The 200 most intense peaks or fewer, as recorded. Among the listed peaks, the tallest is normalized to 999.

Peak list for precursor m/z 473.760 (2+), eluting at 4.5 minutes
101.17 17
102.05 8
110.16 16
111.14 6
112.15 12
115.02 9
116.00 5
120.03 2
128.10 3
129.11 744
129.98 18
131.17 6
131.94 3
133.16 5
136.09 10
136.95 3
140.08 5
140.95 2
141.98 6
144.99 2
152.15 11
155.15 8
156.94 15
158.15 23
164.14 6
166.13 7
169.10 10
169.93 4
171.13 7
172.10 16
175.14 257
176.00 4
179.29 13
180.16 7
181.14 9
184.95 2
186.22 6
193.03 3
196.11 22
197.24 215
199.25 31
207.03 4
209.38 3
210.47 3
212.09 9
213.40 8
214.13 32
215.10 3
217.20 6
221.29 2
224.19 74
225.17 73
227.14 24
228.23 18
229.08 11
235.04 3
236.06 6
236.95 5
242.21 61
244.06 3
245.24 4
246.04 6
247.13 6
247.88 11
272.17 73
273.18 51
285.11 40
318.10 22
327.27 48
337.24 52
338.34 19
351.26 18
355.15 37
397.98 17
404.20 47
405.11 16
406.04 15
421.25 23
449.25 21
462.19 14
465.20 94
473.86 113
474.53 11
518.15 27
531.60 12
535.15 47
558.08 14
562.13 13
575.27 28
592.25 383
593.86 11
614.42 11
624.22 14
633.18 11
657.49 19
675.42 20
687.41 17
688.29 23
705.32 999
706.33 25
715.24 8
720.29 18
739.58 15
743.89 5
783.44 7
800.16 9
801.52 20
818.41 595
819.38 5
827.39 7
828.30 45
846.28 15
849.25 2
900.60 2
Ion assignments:
175.14: y1 +R
421.25: y3 +MD
535.15: y4 +N
592.25: y5 +G
705.32: y6 +I
818.41: y7 +L
242.21: b2 +KL
355.15: b3 +I
158.15: y1-NH3
272.17: y2-H2O
404.20: y3-NH3
518.15: y4-NH3
575.27: y5-NH3
688.29: y6-NH3
224.19: b2-H2O
337.24: b3-H2O
214.13: a2
327.27: a3
405.11: y3-NH3 M+1
706.33: y6 M+1
819.38: y7 M+1
Best candidate: KLIGNMDR [almost certain, 99%]
Molecular formula: C39H71N13O12S
Calculated mass: 945.5066 Da
Share of listed intensity explained: 56%
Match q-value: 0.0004
Observed mass: 945.505 Da
Order taken from the database: M6-D7

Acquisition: Protein cleavage by trypsin. The instrument used was Orbitrap Fusion Lumos. Fragments were measured at unit resolution, so match them within 0.5 m/z.